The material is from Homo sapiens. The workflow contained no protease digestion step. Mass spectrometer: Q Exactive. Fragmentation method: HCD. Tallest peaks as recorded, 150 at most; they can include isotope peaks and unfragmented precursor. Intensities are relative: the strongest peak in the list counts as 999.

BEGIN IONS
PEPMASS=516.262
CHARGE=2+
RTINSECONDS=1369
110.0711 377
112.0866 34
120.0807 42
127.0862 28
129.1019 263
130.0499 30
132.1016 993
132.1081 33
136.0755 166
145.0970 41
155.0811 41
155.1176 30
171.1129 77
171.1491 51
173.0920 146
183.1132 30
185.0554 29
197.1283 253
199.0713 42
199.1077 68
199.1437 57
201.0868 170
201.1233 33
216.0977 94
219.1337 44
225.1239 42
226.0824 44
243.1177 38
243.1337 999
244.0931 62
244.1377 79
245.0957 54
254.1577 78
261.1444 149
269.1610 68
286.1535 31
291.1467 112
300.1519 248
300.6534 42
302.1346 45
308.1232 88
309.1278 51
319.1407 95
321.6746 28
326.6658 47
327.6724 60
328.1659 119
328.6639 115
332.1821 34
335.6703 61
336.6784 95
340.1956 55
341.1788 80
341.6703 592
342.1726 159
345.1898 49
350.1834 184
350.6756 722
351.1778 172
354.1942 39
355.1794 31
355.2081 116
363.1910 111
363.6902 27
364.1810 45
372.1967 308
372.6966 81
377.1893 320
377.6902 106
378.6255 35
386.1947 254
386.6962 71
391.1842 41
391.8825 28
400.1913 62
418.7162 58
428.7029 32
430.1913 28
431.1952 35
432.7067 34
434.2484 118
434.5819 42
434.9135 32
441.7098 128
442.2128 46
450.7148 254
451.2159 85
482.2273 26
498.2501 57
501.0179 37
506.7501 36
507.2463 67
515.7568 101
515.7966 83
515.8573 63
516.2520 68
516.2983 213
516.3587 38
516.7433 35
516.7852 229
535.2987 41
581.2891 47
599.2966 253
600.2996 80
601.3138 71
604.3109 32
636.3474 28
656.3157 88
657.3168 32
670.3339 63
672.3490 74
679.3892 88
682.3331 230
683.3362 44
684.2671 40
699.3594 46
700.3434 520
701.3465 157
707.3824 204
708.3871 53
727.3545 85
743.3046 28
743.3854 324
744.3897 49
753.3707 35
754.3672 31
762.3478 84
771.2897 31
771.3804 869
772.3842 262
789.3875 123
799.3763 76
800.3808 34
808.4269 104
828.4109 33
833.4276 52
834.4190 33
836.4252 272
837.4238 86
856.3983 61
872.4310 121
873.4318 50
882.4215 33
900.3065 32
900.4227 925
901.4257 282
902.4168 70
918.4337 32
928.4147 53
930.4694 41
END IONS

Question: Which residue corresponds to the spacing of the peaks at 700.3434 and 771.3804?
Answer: Observed 71.0370, residue mass 71.0371, matched to alanine (A).

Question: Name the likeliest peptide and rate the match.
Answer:
- TPRPM(ox)TAEL [near certain]

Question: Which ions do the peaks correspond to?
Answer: 112.09 imm R-NH3; 132.10 y1; 145.10 int TA-CO; 155.08 int TA-H2O; 171.11 a2; 173.09 int TA; 199.11 b2; 201.09 int AE; 243.13 y2-H2O; 244.14 y2-H2O isotope; 245.10 int PM(ox); 261.14 y2; 291.15 b5-H2O++; 300.15 b5++; 300.65 b5++ isotope; 302.13 int TAE; 332.18 y3; 341.67 b6-H2O++; 342.17 b6-H2O++ isotope; 350.68 b6++; 351.18 b6++ isotope; 355.21 b3; 377.19 b7-H2O++; 377.69 b7-H2O++ isotope; 386.19 b7++; 386.70 b7++ isotope; 434.25 b4-H2O; 441.71 b8-H2O++; 442.21 b8-H2O++ isotope; 450.71 b8++; 451.22 b8++ isotope; 498.25 int PRPM(ox); 535.30 b5-CH4SO; 581.29 b5-H2O; 599.30 b5; 600.30 b5 isotope; 636.35 b6-CH4SO; 670.33 int PRPM(ox)TA; 672.35 a6; 682.33 b6-H2O; 683.34 b6-H2O isotope; 700.34 b6; 701.35 b6 isotope; 707.38 b7-CH4SO; 708.39 b7-CH4SO isotope; 743.39 a7; 744.39 a7 isotope; 753.37 b7-H2O; 754.37 b7-H2O isotope; 771.38 b7; 772.38 b7 isotope; 836.43 b8-CH4SO; 837.42 b8-CH4SO isotope; 872.43 a8; 873.43 a8 isotope; 900.42 b8; 901.43 b8 isotope; 930.47 y8

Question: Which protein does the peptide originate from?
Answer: Contactin-associated protein 1 (CNTNAP1, P78357), residues 1227 to 1235.